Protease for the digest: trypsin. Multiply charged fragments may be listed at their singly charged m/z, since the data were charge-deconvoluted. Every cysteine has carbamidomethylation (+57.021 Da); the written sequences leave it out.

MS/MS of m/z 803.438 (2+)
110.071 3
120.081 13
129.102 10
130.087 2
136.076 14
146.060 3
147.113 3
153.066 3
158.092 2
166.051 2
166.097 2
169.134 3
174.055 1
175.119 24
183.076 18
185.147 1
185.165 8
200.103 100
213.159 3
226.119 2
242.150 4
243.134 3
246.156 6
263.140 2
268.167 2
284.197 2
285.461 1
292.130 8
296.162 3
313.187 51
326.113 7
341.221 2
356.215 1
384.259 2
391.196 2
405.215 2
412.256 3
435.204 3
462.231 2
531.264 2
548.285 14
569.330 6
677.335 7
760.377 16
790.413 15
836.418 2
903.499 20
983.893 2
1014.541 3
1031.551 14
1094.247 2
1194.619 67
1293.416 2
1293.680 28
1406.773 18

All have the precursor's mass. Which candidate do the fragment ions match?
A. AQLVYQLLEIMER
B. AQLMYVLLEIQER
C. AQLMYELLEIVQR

The answer is A.

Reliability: 0.99
Assigned peaks:
| m/z | ion |
|---|---|
| 136.076 | Imm-Y |
| 158.092 | y(1)-NH3 |
| 175.119 | y(1) |
| 183.076 | b(2)-NH3 |
| 185.165 | int. LV-CO |
| 200.103 | b(2) |
| 213.159 | int. LV |
| 242.150 | int. QL |
| 243.134 | int. LE |
| 263.140 | int. VY |
| 292.130 | int. YQ |
| 296.162 | b(3)-NH3 |
| 313.187 | b(3) |
| 341.221 | int. QLV |
| 356.215 | int. LLE |
| 384.259 | a(4) |
| 391.196 | int. VYQ |
| 405.215 | int. YQL |
| 412.256 | b(4) |
| 435.204 | y(3) |
| 531.264 | y(4)-NH3 |
| 548.285 | y(4) |
| 677.335 | y(5) |
| 790.413 | y(6) |
| 903.499 | y(7) |
| 1031.551 | y(8) |
| 1194.619 | y(9) |
| 1293.680 | y(10) |
| 1406.773 | y(11) |